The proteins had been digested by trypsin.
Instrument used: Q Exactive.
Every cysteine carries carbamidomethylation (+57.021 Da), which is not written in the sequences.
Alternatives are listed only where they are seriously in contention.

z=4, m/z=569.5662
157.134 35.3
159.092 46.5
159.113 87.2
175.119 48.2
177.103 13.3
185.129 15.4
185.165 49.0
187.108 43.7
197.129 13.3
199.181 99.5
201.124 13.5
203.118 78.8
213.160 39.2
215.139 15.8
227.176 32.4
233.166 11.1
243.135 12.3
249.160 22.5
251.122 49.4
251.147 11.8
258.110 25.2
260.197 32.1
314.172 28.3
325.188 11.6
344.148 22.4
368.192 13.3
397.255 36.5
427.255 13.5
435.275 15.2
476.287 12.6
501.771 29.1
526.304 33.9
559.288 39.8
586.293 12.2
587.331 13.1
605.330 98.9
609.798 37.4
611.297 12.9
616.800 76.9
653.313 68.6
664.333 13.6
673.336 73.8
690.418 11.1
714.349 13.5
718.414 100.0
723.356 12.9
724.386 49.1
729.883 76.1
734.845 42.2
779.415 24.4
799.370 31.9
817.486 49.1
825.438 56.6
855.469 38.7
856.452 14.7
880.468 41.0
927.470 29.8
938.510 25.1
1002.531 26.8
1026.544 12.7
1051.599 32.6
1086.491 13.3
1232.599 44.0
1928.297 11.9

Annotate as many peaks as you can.
260.20 (y2 +LK); 397.26 (y3 +H); 526.30 (y4 +E); 855.47 (y7 +SNK); 1002.53 (y8 +F); 501.77 (y8^2+); 559.29 (y9^2+ +D); 1232.60 (y10 +D); 616.80 (y10^2+); 673.34 (y11^2+ +I); 729.88 (y12^2+ +L); 779.42 (y13^2+ +V); 476.29 (b4); 605.33 (b5 +E); 718.41 (b6 +I); 817.49 (b7 +V); 664.33 (y11-18^2+); 690.42 (a6); 314.17 (LAE internal); 344.15 (IDD internal); 427.26 (LAEI internal)

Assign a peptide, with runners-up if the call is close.
KYLAEIVLIDDFSNKEHLK
Certainty: 0.99

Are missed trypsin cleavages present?
2 missed, following K1 and K15.

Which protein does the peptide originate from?
N-acetylgalactosaminyltransferase 7 (Galnt7, Q80VA0), residues 237 to 255.

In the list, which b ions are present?
b4, b5, b6 and b7.